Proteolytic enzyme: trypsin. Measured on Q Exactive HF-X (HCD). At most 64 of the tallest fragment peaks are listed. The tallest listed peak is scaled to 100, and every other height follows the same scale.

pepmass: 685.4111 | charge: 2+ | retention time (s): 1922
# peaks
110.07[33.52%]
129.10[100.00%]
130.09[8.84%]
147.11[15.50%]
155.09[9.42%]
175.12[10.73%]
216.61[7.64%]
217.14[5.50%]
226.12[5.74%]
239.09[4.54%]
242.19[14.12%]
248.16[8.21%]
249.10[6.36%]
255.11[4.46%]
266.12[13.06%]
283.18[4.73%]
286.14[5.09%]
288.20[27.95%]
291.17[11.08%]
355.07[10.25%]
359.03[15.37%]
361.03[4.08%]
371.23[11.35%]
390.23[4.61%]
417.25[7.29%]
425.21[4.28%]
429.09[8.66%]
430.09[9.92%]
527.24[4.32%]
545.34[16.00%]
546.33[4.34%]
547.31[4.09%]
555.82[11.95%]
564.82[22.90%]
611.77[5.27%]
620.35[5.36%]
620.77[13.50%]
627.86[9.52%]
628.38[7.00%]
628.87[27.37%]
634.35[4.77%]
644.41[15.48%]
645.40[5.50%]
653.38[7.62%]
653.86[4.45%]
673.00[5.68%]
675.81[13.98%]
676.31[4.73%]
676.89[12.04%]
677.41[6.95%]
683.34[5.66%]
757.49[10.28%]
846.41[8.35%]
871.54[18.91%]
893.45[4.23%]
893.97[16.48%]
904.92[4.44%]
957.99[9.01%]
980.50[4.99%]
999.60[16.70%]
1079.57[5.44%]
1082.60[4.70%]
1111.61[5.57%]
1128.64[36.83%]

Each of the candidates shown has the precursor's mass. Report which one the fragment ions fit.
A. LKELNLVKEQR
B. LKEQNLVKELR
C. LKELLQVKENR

B, namely LKEQNLVKELR.

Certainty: 99%
Assigned peaks: 175.12 is y1; 288.20 is y2; 417.25 is y3; 545.34 is y4; 644.41 is y5; 757.49 is y6; 871.54 is y7; 999.60 is y8; 1128.64 is y9; 564.82 is y9^2; 628.87 is y10^2; 242.19 is b2; 371.23 is b3; 1111.61 is y9-NH3; 555.82 is y9-H2O^2; 620.35 is y10-NH3^2